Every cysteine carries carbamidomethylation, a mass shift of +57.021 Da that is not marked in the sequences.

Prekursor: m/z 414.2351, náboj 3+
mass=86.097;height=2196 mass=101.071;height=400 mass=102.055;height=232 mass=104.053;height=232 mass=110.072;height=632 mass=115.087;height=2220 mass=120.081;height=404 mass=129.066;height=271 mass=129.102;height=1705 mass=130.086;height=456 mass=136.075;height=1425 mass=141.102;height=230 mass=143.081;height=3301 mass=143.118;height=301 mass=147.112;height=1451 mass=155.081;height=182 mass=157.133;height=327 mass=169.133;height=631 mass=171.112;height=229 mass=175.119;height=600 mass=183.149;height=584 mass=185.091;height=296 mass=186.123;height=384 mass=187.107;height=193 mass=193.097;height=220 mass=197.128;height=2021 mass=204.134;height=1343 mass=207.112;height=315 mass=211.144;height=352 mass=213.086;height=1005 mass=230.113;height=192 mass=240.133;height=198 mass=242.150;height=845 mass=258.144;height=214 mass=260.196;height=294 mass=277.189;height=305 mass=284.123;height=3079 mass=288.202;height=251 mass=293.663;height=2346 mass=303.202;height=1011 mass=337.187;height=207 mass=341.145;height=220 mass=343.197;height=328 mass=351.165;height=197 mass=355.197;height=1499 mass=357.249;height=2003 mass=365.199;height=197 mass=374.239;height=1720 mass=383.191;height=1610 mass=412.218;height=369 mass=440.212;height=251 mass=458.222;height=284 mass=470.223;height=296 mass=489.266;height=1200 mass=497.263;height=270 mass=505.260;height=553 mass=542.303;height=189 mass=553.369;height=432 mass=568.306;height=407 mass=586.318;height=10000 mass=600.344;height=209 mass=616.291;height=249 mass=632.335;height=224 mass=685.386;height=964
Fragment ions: 147.11 = y1+ | 185.09 = b2+ | 497.26 = b5+ | 568.31 = b6+ | 129.10 = y1-H2O+ | 130.09 = y1-NH3+ | 351.17 = b4-H2O+ | 240.13 = b5-H2O++ | 102.06 = imm. E
Possible identities:
1. SPSPKAETPAKK, 0.65
2. KEETQAPVPLK selected as M+1, 0.15
Measured neutral mass: 1239.683 Da

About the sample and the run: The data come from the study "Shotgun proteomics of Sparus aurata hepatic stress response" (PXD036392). Species: Sparus aurata. Liver proteins extracted in urea/thiourea/CHAPS, cleaned up, SP3 digestion with Trypsin/LysC; 500 ng peptides on nanoLC (50 cm C18 EASY-Spray) coupled to Q Exactive, positive-mode DDA top-10 HCD, label-free. Experimental condition: material: liver; trial: overcrowding; time: 54 days. Digest: trypsin. Spectrometer: Q Exactive.